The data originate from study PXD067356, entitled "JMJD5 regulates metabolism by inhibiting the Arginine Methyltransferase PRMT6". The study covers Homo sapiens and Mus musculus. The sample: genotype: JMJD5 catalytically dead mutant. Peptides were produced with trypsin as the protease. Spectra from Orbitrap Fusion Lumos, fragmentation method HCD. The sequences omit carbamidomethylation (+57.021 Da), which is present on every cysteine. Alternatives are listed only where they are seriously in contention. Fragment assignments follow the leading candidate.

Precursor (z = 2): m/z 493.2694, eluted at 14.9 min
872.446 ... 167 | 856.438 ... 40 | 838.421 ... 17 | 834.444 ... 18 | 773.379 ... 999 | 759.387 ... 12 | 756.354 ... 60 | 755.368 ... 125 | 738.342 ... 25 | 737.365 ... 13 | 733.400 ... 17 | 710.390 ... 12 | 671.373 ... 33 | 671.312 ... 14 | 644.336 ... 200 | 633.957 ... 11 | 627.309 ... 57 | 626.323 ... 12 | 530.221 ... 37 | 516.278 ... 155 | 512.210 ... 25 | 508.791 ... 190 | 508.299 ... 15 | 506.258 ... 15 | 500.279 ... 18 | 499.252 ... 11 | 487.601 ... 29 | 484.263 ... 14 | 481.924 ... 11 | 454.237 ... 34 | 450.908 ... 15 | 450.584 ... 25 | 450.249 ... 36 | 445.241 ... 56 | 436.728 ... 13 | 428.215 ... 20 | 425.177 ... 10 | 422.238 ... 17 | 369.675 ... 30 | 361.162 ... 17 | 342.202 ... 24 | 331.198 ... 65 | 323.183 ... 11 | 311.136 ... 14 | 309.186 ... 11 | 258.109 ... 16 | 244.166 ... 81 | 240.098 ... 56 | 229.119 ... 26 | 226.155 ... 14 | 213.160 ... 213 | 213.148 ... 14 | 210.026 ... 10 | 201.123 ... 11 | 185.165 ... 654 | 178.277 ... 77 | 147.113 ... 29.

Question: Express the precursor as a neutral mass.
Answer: M = (m/z − 1.00728) × 2 = 984.524 Da.

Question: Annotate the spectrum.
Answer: 147.113: y1 +K; 244.166: y2 +P; 331.198: y3 +S; 445.241: y4 +N; 516.278: y5 +A; 644.336: y6 +Q; 773.379: y7 +E; 872.446: y8 +V; 436.728: y8^2; 213.160: b2 +LV; 342.202: b3 +E; 226.155: y2-H2O; 428.215: y4-NH3; 499.252: y5-NH3; 626.323: y6-H2O; 627.309: y6-NH3; 755.368: y7-H2O; 756.354: y7-NH3; 185.165: a2; 484.263: prec-H2O^2; 201.123: internal VE-CO; 229.119: internal VE; 240.098: internal EQ-H2O; 258.109: internal EQ

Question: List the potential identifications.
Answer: LVEQANSPK (confidence 0.99)